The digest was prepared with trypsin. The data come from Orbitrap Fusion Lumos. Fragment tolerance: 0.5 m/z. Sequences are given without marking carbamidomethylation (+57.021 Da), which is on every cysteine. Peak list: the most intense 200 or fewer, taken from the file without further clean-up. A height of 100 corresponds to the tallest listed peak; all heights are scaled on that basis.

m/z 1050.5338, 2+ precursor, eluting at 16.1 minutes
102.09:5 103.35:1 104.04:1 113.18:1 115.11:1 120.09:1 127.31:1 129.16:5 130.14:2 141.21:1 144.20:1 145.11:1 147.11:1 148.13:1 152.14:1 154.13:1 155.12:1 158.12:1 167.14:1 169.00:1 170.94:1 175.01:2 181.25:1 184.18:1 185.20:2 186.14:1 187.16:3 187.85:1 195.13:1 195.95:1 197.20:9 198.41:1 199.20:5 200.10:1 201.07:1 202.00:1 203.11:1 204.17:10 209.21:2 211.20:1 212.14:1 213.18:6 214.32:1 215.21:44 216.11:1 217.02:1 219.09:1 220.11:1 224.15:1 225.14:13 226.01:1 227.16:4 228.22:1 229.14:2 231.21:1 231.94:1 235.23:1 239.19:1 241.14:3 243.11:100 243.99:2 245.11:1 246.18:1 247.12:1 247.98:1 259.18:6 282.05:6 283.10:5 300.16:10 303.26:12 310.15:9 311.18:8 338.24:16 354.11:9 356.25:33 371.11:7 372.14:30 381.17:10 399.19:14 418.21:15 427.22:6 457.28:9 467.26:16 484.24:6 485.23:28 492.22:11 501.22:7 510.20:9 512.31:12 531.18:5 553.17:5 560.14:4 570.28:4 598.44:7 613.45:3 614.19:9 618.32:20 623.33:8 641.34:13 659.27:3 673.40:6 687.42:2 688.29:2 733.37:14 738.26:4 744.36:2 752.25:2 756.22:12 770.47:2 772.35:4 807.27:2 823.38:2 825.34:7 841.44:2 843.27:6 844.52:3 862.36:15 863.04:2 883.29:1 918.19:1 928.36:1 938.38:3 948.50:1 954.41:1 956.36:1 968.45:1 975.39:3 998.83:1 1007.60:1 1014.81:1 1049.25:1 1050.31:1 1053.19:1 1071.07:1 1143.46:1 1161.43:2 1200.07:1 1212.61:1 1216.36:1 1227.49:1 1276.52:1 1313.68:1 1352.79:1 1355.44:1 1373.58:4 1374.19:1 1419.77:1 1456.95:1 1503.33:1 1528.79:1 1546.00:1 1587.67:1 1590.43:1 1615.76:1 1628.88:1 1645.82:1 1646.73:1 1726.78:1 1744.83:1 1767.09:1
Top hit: ELIELEPDSVIEDSIDVGK (0.99)
Mods: none | Error: +0.4 ppm | Explained intensity: 52% | Cleavages seen: 13 of 18 | Measured neutral mass: 2099.053 Da | Stretches of unproven order: E1-L2, P7-V10, G18-K19
Peak identities:
- b2, 243.11
- a2, 215.21
- b3, 356.25
- b4, 485.23
- y6, 618.32
- b4-H2O, 467.26
- b3-H2O, 338.24
- y8, 862.36
- y4, 418.21
- y7, 733.37
- b2-H2O, 225.14
- y3, 303.26
- y2, 204.17
- a4, 457.28
- b5, 598.44
- y5, 531.18
- y1-H2O, 129.16
- a1, 102.09
- a5, 570.28
- y13, 1373.58
- y9, 975.39
- y8-H2O, 844.52
- y2-NH3, 187.16